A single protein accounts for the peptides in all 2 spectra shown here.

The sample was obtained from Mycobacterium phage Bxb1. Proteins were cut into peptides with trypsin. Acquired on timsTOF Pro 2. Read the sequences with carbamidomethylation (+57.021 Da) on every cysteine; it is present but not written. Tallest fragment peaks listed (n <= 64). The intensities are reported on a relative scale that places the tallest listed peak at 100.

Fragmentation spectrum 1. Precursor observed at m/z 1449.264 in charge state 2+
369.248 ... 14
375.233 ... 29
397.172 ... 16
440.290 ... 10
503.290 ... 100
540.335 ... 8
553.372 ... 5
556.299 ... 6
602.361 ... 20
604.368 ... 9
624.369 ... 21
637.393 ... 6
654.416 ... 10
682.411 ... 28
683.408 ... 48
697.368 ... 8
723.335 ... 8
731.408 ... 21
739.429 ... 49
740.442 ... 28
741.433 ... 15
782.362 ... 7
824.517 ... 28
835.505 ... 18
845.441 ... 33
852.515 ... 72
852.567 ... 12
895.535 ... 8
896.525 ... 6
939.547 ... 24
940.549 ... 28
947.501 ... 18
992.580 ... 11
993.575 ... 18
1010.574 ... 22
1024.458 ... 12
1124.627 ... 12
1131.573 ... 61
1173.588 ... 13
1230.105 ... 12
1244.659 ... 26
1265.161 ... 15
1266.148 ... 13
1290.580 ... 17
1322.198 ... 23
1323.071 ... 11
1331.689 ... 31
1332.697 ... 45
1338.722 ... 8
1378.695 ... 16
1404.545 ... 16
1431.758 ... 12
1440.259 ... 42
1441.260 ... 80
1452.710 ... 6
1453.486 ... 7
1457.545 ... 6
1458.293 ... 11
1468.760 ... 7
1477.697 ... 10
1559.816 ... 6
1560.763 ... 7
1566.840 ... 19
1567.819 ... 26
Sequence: AALIALEGISANDVEVSLGGATNEVQTVR
Confidence in the match: very strong
Also possible: none
Identified fragments:
- 369.248: b4
- 375.233: y3
- 440.290: b5
- 503.290: y4
- 553.372: b6
- 602.361: y5
- 654.416: a7
- 682.411: b7
- 731.408: y6
- 739.429: b8
- 824.517: a9
- 845.441: y7
- 852.515: b9
- 939.547: b10
- 940.549: b10 M+1
- 992.580: b11-H2O
- 1010.574: b11
- 1124.627: b12
- 1131.573: y11
- 1244.659: y12
- 1265.161: y25(2+)
- 1331.689: y13
- 1332.697: y13 M+1
- 1338.722: b14
- 1440.259: parent-H2O(2+)
- 1559.816: y15
- 1566.840: b16

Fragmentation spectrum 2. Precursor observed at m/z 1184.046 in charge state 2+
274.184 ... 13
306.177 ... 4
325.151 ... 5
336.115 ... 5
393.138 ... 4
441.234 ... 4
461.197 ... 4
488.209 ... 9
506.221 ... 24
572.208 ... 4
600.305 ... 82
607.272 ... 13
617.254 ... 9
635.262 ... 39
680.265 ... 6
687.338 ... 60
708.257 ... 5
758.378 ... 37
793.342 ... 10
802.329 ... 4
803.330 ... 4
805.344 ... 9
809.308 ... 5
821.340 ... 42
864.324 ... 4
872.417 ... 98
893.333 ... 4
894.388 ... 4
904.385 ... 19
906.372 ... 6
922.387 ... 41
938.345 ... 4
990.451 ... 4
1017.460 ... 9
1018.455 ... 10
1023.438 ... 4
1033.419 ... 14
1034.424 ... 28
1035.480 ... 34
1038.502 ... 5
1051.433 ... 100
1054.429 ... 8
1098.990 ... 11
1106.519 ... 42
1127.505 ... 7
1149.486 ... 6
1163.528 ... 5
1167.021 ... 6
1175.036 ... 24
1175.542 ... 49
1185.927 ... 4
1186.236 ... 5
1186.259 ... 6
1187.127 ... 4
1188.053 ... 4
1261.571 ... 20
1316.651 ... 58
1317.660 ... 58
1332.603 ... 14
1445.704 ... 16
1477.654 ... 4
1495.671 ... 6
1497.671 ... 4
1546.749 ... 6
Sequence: IGYGDEWTEPIAYNASPNDVR
Confidence in the match: very strong
Also possible: none
Identified fragments:
- 274.184: y2
- 306.177: a3
- 336.115: int. YGD
- 393.138: int. GYGD
- 441.234: int. TEPI
- 488.209: b5-H2O
- 506.221: b5
- 600.305: y5
- 607.272: a6
- 617.254: b6-H2O
- 635.262: b6
- 687.338: y6
- 758.378: y7
- 793.342: a7
- 803.330: b7-H2O
- 821.340: b7
- 872.417: y8
- 894.388: a8
- 904.385: b8-H2O
- 922.387: b8
- 1017.460: y18(2+)
- 1018.455: y9-NH3
- 1023.438: a9
- 1033.419: b9-H2O
- 1035.480: y9
- 1051.433: b9
- 1098.990: y19(2+)
- 1106.519: y10
- 1127.505: y20(2+)
- 1175.036: parent-H2O(2+)
- 1175.542: parent-NH3(2+)
- 1261.571: b11
- 1316.651: y12
- 1317.660: y12 M+1
- 1332.603: b12
- 1445.704: y13
- 1477.654: b13-H2O
- 1495.671: b13
- 1546.749: y14

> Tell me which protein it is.
Minor tail protein (23, Q9B098).

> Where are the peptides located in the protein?
IGYGDEWTEPIAYNASPNDVR (287-307), AALIALEGISANDVEVSLGGATNEVQTVR (308-336).

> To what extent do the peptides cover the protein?
Coverage = 50/685 residues = 7%.